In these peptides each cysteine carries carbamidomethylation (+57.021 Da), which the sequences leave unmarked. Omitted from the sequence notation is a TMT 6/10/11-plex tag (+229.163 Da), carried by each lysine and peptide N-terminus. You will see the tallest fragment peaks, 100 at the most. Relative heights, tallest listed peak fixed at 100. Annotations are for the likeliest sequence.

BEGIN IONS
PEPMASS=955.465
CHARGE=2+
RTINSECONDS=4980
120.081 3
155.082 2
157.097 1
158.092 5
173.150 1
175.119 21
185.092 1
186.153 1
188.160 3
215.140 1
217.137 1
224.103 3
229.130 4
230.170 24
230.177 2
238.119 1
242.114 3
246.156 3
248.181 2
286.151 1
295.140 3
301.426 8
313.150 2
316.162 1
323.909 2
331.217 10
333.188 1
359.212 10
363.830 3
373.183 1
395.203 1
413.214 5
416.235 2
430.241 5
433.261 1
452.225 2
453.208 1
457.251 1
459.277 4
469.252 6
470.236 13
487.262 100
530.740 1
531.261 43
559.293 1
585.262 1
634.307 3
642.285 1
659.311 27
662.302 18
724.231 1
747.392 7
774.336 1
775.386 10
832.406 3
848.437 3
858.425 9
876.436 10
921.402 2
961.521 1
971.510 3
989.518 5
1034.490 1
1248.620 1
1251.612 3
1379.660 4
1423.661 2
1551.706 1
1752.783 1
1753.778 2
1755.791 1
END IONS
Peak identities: 175.119 is y1, 246.156 is y2, 333.188 is y3, 430.241 is y4, 487.262 is y5, 659.311 is y7, 774.336 is y8, 921.402 is y9, 1034.490 is y10, 1248.620 is y12, 1379.660 is y13, 1551.706 is y15, 359.212 is b1, 416.235 is b2, 531.261 is b3, 662.302 is b4, 775.386 is b5, 876.436 is b6, 989.518 is b7, 1251.612 is b9, 1423.661 is b11, 158.092 is y1-NH3, 229.130 is y2-NH3, 316.162 is y3-NH3, 413.214 is y4-NH3, 469.252 is y5-H2O, 470.236 is y5-NH3, 585.262 is y6-NH3, 642.285 is y7-NH3, 858.425 is b6-H2O, 971.510 is b7-H2O, 331.217 is a1, 634.307 is a4, 747.392 is a5, 848.437 is a6, 961.521 is a7, 155.082 is internal GP, 157.097 is internal PS-CO, 185.092 is internal PS, 215.140 is internal LT, 224.103 is internal GPS-H2O, 242.114 is internal GPS, 313.150 is internal GPSA, 120.081 is imm. F, 230.170 is whole tag
First choice: EGDMLTLFDGDGPSAR (99%)
Modifications: only the fixed ones
Molecular formula: C78[13C]4H129N20[15N]O29S
Explained intensity: 89%
Protein: Seizure 6-like protein 2 (Sez6l2, Q4V9Z5)
Species: Mus musculus

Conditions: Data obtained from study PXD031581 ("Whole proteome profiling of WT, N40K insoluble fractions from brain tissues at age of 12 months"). Material from Mus musculus was analysed. Enzymatic digestion was performed using trypsin. The spectra come from Q Exactive HF, and fragmentation was by HCD.